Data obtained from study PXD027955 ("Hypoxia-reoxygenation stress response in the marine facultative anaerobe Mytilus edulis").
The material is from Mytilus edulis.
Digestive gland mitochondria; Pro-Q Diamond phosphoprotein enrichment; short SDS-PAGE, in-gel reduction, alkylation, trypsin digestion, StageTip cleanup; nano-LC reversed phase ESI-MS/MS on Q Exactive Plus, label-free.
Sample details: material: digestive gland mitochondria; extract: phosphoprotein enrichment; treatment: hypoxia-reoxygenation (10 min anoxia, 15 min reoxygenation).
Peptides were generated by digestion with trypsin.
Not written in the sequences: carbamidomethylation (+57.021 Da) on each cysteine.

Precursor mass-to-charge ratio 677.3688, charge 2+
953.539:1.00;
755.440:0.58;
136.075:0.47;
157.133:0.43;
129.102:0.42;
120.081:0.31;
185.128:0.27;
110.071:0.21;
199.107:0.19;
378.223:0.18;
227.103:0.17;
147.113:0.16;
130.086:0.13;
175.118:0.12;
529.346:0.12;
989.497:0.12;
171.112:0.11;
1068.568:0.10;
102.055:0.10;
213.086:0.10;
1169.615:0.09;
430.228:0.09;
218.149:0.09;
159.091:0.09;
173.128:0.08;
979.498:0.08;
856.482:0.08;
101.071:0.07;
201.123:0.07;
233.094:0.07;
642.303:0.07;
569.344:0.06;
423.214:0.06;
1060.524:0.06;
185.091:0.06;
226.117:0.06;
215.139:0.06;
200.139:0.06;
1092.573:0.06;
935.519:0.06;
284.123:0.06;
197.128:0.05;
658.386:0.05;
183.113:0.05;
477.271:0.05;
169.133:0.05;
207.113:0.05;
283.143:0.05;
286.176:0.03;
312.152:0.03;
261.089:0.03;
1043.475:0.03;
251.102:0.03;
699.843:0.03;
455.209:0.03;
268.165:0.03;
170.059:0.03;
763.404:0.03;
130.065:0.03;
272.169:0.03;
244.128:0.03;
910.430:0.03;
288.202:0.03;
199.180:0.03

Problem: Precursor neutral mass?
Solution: The neutral mass is 1352.723 Da, from (m/z − 1.00728) × 2.

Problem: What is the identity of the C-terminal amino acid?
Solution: R = arginine.

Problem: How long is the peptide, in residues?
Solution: Residue count: 12.

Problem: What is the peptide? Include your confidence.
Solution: ALTDPTPELQLR - firm

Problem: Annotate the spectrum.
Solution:
101.071,immonium Q
102.055,immonium E
157.133,a2
171.112,int PT-CO
175.118,y1
185.091,int DP-CO
185.128,b2
197.128,int LT-H2O
199.107,int PT
213.086,int DP
215.139,int LT
227.103,int PE
268.165,b3-H2O
286.176,b3
288.202,y2
378.223,y6^2
477.271,y8^2
529.346,y4
658.386,y5
755.440,y6
856.482,y7
935.519,y8-H2O
953.539,y8
1068.568,y9
1169.615,y10

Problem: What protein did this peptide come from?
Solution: RABEP1 (MEDL_3998, A0A8S3PX92), residues 160 to 171.